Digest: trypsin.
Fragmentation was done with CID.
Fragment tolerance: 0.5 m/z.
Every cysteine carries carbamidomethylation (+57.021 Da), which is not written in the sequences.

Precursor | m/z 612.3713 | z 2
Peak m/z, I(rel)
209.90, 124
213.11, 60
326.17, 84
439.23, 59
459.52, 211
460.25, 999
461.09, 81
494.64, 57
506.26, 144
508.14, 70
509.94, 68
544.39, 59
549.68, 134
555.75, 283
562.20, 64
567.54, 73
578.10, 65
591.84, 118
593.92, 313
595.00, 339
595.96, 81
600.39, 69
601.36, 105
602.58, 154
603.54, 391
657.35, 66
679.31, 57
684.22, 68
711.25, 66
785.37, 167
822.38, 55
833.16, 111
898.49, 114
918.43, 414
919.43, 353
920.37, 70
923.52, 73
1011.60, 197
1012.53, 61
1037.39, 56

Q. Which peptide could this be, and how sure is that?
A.
* IVLLQQVEGPK (99%)

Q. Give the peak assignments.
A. b2 (213.11), b3 (326.17), b4 (439.23), y9++ (506.26), y10++ (555.75), b5 (567.54), parent-H2O++ (603.54), y6 (657.35), y7 (785.37), y8 (898.49), b8 (923.52), y9 (1011.60), y9 isotope (1012.53)

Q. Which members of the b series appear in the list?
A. b2, b3, b4, b5 and b8.

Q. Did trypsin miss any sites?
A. No missed cleavages.

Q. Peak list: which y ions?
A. y6, y7, y8, y9 and y10.